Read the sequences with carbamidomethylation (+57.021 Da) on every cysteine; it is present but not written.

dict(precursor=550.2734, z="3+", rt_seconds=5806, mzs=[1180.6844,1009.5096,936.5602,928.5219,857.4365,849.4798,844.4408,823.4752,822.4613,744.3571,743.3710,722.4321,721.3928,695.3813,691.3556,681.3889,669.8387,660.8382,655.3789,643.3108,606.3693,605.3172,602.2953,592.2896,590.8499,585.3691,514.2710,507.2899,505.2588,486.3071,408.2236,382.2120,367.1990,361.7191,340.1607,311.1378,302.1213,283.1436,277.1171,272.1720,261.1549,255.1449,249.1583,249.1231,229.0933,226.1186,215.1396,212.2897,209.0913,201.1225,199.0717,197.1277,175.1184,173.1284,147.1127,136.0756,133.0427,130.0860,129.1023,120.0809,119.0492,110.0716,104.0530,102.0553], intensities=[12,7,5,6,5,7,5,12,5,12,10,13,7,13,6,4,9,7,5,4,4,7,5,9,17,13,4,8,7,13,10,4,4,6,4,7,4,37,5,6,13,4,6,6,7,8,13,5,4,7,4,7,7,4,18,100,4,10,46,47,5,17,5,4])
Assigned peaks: 136.0756 (Imm-Y) | 120.0809 (Imm-F) | 129.1023 (y1-18) | 283.1436 (a2) | 147.1127 (y1) | 261.1549 (y2) | 130.0860 (y1-17) | 408.2236 (y3) | 743.3710 (y12^2) | 669.8387 (y11^2) | 507.2899 (y4) | 605.3172 (y10^2) | 721.3928 (y6) | 1009.5096 (y8) | 505.2588 (y8^2) | 660.8382 (y11-18^2) | 201.1225 (SL internal) | 311.1378 (b2) | 849.4798 (y7) | 249.1231 (FE-28 internal) | 277.1171 (FE internal) | 133.0427 (Imm-C(cam)) | 173.1284 (SL-28 internal) | 102.0553 (Imm-E)
Interpretation: YFESLCKDVVFNK
Reliability: near certain, 99%
Alternatives: nothing close
Mods: only the fixed ones
Error: +1.0 ppm
Explained intensity: 57%
Backbone bonds with an ion: 10 of 12
Source protein: UDP-glucuronosyltransferase (Ugt2b34, Q8K154)
Measured neutral mass: 1647.798 Da
Stretches of unproven order: S4-L5, D8-V9
Likely co-fragmented peptide: KNNLPFLTHVTLPR, 3+, precursor 550.66. Ions: 175.1184 (y1) | 272.1720 (y2) | 585.3691 (y5) | 722.4321 (y6) | 823.4752 (y7) | 928.5219 (b8) | 936.5602 (y8) | 1180.6844 (y10)

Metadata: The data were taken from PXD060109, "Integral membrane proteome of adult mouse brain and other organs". Sample: Mus musculus. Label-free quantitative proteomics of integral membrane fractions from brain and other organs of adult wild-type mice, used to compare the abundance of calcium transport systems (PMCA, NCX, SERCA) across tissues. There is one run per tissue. Sample details: genotype: wild type; material: intestine; extract: integral membrane fraction (carbonate-extracted); time: adult. The proteins were cleaved with trypsin.